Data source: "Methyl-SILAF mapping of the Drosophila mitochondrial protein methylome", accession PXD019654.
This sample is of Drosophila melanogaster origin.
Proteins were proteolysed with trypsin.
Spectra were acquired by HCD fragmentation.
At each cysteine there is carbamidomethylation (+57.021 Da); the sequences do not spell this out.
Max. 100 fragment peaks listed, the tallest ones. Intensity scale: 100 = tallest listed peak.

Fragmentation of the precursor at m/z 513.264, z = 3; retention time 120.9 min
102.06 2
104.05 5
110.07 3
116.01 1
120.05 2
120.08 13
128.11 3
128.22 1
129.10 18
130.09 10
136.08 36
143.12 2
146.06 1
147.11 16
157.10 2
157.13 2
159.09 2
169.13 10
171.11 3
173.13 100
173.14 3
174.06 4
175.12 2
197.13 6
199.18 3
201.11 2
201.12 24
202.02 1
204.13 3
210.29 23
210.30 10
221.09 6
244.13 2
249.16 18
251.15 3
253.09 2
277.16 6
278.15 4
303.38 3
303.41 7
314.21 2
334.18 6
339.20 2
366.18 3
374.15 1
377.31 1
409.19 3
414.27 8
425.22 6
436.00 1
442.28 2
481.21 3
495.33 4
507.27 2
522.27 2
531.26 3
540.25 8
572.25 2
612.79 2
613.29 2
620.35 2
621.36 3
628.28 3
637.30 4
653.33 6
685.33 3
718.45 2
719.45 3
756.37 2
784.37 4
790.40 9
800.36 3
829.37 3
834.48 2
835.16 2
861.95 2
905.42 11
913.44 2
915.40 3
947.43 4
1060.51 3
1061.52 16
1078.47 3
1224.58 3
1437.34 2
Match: SLLYGVDHIDFMK
Confidence in the match: 0.99
Modified residues: none; Formula: C71H108N16O20S; Theoretical neutral mass: 1536.7647 Da; Cleavages seen: 10 of 12; Organism: Drosophila melanogaster; Order not shown by the fragments: S1-L2, G5-V6
Peak labels:
ion	m/z
y1	147.11
y2	278.15
y3	425.22
y4	540.25
y5	653.33
y6	790.40
y7	905.42
y9	1061.52
y9++	531.26
y10	1224.58
y10++	612.79
b2	201.12
b3	314.21
y1-H2O	129.10
y1-NH3	130.09
a2	173.13
internal-GV	157.10
internal-YG	221.09
internal-LY-CO	249.16
internal-HI	251.15
internal-DH	253.09
internal-LY	277.16
internal-LYG	334.18
internal-DHI	366.18
internal-GVDH	409.19
internal-DHID	481.21
M immonium	104.05
H immonium	110.07
F immonium	120.08
Y immonium	136.08
y10++ 13C	613.29